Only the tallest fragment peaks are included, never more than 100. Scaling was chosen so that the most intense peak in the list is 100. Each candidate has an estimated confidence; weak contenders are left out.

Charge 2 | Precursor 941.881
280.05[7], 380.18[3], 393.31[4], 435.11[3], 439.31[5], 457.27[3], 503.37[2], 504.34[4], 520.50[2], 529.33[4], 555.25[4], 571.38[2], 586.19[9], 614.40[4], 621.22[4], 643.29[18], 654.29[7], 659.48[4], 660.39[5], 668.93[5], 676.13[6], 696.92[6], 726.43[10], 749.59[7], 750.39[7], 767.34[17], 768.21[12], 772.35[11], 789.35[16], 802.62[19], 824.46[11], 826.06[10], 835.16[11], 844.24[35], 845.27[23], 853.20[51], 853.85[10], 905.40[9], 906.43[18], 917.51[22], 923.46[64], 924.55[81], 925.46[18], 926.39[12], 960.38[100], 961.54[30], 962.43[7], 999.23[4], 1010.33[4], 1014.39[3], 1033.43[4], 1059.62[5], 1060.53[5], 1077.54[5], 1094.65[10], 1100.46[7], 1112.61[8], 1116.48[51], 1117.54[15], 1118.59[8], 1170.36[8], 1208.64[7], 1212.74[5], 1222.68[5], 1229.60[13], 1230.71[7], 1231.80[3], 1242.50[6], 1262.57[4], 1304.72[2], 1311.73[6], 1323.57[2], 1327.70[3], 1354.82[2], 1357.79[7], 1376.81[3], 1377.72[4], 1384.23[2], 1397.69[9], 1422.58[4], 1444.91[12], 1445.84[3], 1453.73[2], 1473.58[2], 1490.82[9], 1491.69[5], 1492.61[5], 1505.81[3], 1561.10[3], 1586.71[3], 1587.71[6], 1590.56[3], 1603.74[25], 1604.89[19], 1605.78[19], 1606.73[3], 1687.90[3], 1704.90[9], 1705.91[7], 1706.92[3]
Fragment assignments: 280.05 (y2), 393.31 (y3), 621.22 (y5), 772.35 (y6), 960.38 (y8), 1059.62 (y9), 1116.48 (y10), 1229.60 (y11), 1357.79 (y12), 439.31 (b3), 654.29 (b5), 767.34 (b6), 824.46 (b7), 923.46 (b8), 1262.57 (b11), 1603.74 (b14), 1704.90 (b15), 1587.71 (y14-NH3), 750.39 (b6-NH3), 905.40 (b8-H2O), 906.43 (b8-NH3), 1473.58 (b13-NH3), 961.54 (y8 isotope), 1117.54 (y10 isotope), 1230.71 (y11 isotope), 1604.89 (b14 isotope), 1705.91 (b15 isotope)
Possible peptides: {"DYC(+57.02)SQLGVSTENNLTC(+57.02), carrying a sodium ion in place of a proton (+21.982 Da) at an undetermined site": "90%"}
Observed mass: 1881.747 Da

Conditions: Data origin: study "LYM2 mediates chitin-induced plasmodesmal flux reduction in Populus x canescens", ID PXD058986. Sample source (organism): Populus tremula x Populus alba. Sample details: strain: INRA 717-1B4; material: leaf; extract: chitin bead affinity pull-down, SDS-PAGE gel slice in-gel tryptic digest. Cleavage enzyme: trypsin. Analysis was carried out on LTQ Orbitrap Velos. Fragments were measured at unit resolution, so match them within 0.5 m/z.